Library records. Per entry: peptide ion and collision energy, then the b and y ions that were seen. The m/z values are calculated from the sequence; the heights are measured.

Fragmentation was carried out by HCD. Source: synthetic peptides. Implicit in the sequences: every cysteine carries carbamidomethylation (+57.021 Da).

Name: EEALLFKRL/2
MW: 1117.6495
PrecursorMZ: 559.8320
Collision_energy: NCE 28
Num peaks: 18
259.092 29 b2
282.187 2 y4 2+
288.203 11 y2
330.130 37 b3
338.729 10 y5 2+
395.271 14 y6 2+
416.298 20 y3
430.789 48 y7 2+
443.214 15 b4
494.285 33 b8 2+
495.311 18 y8 2+
556.298 6 b5
563.366 94 y4
676.450 100 y5
703.366 1 b6
789.535 40 y6
860.572 57 y7
989.614 3 y8

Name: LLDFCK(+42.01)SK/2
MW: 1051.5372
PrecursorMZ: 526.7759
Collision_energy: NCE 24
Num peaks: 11
147.113 1 y1
227.175 32 b2
234.145 2 y2
342.202 10 b3
404.250 3 y3
413.692 2 y6 2+
470.234 6 y7 2+
564.281 9 y4
711.349 15 y5
826.376 100 y6
939.460 13 y7

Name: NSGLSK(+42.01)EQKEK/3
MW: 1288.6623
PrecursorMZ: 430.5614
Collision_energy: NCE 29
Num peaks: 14
147.113 16 y1
202.082 12 b2
259.104 1 b3
276.155 7 y2
404.250 8 y3
416.232 19 y6 2+
459.748 100 y7 2+
516.290 27 y8 2+
532.309 9 y4
544.801 44 y9 2+
588.317 30 y10 2+
661.352 18 y5
831.457 7 y6
918.489 20 y7

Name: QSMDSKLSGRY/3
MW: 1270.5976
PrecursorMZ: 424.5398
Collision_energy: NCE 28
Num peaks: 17
182.081 1 y1
216.098 3 b2
241.622 3 y4 2+
298.164 5 y5 2+
362.211 16 y6 2+
395.204 21 y3
405.727 76 y7 2+
462.165 2 b4
463.241 74 y8 2+
482.236 100 y4
528.761 31 y9 2+
545.769 1 b10 2+
572.277 21 y10 2+
595.320 68 y5
723.415 3 y6
810.447 3 y7
925.474 2 y8

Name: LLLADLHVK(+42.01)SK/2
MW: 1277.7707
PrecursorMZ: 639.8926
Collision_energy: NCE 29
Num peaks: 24
147.113 7 y1
227.175 68 b2
234.145 10 y2
320.692 1 y5 2+
340.259 16 b3
377.235 4 y6 2+
404.250 19 y3
411.297 4 b4
434.748 6 y7 2+
470.267 18 y8 2+
503.319 16 y4
526.324 7 b5
526.809 100 y9 2+
583.351 30 y10 2+
640.378 78 y5
753.462 20 y6
776.466 6 b7
868.489 37 y7
875.535 5 b8
939.526 59 y8
1045.641 9 b9
1052.610 66 y9
1132.672 1 b10
1165.694 5 y10

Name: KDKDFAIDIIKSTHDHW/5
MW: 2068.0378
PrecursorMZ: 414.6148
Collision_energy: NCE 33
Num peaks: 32
205.097 75 y1
244.129 50 b2
297.625 16 y4 2+
341.838 6 y8 3+
342.156 84 y2
348.148 6 y5 2+
353.182 12 b6 2+
372.224 9 b3
379.533 12 y9 3+
387.217 69 b10 3+
391.664 22 y6 2+
409.724 6 b7 2+
417.875 6 y10 3+
455.712 100 y7 2+
457.183 37 y3
467.237 44 b8 2+
487.251 9 b4
512.254 47 y8 2+
538.295 3 b14 3+
568.796 19 y9 2+
594.242 22 y4
626.309 44 y10 2+
634.320 6 b5
682.852 9 y11 2+
695.290 19 y5
705.357 22 b6
718.370 6 y12 2+
782.322 84 y6
818.441 3 b7
910.417 37 y7
933.468 16 b8
1023.501 9 y8

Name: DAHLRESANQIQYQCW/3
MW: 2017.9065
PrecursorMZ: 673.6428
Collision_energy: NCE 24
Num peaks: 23
205.097 42 y1
324.130 5 b3
365.128 82 y2
437.214 3 b4
440.717 2 b8 2+
493.186 6 y3
497.739 4 b9 2+
561.768 59 b10 2+
593.315 2 b5
618.310 33 b11 2+
656.250 6 y4
682.339 100 b12 2+
722.358 2 b6
763.871 36 b13 2+
784.308 2 y5
809.390 2 b7
827.900 49 b14 2+
880.427 3 b8
907.916 26 b15 2+
994.470 3 b9
1122.529 5 b10
1235.613 7 b11
1363.671 2 b12

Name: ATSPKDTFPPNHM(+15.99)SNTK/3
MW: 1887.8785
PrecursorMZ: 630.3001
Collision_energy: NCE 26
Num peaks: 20
147.113 4 y1
173.092 9 b2
367.169 9 y6 2+
473.237 6 b9 2+
521.243 100 y9 2+
596.271 6 y5
600.299 6 b6
645.301 4 y11 2+
647.315 6 b12 2+
701.346 11 b7
702.814 6 y12 2+
733.330 11 y6
766.862 4 y13 2+
815.388 28 y14 2+
821.370 6 b15 2+
848.415 69 b8
858.904 28 y15 2+
871.894 6 b16 2+
944.425 39 y8
1041.478 11 y9

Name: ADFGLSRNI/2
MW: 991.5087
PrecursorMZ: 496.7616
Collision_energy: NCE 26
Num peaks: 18
132.102 3 y1
187.071 21 b2
246.145 3 y2
301.685 3 y5 2+
334.140 7 b3
391.161 12 b4
402.246 9 y3
403.730 54 y7 2+
431.214 1 b8 2+
461.243 1 y8 2+
489.278 78 y4
504.245 7 b5
602.362 36 y5
659.383 100 y6
747.378 5 b7
806.452 34 y7
861.421 5 b8
921.479 6 y8

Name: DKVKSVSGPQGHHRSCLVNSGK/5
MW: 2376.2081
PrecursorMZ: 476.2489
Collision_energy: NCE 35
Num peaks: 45
147.113 20 y1
204.134 12 y2
236.150 1 b4 2+
244.129 19 b2
279.666 7 b5 2+
291.166 11 y3
329.200 6 b6 2+
343.198 21 b3
372.716 1 b7 2+
386.533 6 y10 3+
401.227 3 b8 2+
405.209 18 y4
432.219 7 y11 3+
449.753 1 b9 2+
451.226 4 y12 3+
453.237 7 b13 3+
471.293 8 b4
504.278 9 y5
505.271 7 b14 3+
510.766 11 y9 2+
526.264 51 y14 3+
534.282 7 b15 3+
542.293 2 b11 2+
545.271 50 y15 3+
558.325 8 b5
574.281 100 y16 3+
579.296 39 y10 2+
587.625 8 b16 3+
607.304 7 y17 3+
617.362 2 y6
625.320 6 b17 3+
636.315 11 y18 3+
647.825 10 y11 2+
657.393 1 b6
658.343 5 b18 3+
676.336 25 y12 2+
679.013 3 y19 3+
679.352 4 b13 2+
696.357 5 b19 3+
740.365 6 y13 2+
788.892 8 y14 2+
801.446 1 b8
817.402 4 y15 2+
860.918 10 y16 2+
864.424 2 y8

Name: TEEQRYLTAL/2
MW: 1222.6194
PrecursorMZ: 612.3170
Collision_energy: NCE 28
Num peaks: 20
132.102 38 y1
203.139 72 y2
231.098 61 b2
304.187 27 y3
322.654 2 b5 2+
360.140 9 b3
404.185 11 b6 2+
417.271 3 y4
460.727 10 b7 2+
511.251 22 b8 2+
546.770 12 b9 2+
644.300 18 b5
736.435 13 y6
807.363 28 b6
864.494 28 y7
920.447 96 b7
993.536 100 y8
1021.495 86 b8
1092.532 38 b9
1122.579 5 y9

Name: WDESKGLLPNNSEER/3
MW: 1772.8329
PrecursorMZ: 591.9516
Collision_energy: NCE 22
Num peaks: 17
302.114 8 b2
304.162 2 y2
423.191 100 y7 2+
433.204 2 y3
465.240 13 b8 2+
479.733 8 y8 2+
520.236 6 y4
570.788 2 b10 2+
634.279 8 y5
672.349 10 y12 2+
736.871 31 y13 2+
748.322 8 y6
794.384 31 y14 2+
800.368 2 b14 2+
816.389 10 b7
845.375 42 y7
929.473 37 b8